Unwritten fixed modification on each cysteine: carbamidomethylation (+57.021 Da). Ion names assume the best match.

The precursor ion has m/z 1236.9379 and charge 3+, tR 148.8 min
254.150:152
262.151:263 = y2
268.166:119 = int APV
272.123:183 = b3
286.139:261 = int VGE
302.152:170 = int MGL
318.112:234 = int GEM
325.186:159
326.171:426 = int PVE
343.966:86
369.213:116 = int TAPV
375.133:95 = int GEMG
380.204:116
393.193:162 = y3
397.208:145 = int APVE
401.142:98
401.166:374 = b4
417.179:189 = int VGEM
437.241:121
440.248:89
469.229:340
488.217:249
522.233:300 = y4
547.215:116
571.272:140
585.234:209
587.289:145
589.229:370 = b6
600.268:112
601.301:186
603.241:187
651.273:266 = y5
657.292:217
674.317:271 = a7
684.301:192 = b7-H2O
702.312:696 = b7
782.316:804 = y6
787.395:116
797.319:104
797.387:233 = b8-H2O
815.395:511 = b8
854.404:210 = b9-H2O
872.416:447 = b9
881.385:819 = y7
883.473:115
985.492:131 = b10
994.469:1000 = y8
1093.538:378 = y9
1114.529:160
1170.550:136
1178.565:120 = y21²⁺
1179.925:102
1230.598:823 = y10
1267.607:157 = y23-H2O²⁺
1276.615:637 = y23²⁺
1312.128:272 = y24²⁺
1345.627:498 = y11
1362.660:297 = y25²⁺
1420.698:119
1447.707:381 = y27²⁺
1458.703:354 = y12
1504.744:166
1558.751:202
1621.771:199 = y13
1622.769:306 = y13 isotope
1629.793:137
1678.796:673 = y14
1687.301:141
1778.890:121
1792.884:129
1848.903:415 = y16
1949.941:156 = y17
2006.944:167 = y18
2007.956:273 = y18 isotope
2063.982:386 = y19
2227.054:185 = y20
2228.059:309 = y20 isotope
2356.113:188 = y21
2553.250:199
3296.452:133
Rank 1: DVGEMGLLGITAPVEYGGTGLGYLDHVIVMEEMSR (prob. 0.99)
Modified residues: none | Formula: C162H258N40O53S3 | Monoisotopic mass: 3707.7885 Da | Error: +0.9 ppm | Intensity explained: 77% | Source protein: Isovaleryl-CoA dehydrogenase, mitochondrial (ivd, A0A8C4HXF0) | Protein positions: 71-105 | Protein's organism: Dicentrarchus labrax

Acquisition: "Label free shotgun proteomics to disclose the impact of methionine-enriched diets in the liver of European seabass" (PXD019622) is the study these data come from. Sample species: Dicentrarchus labrax. The enzyme used for digestion was trypsin. The experiment used Q Exactive as its mass spectrometer.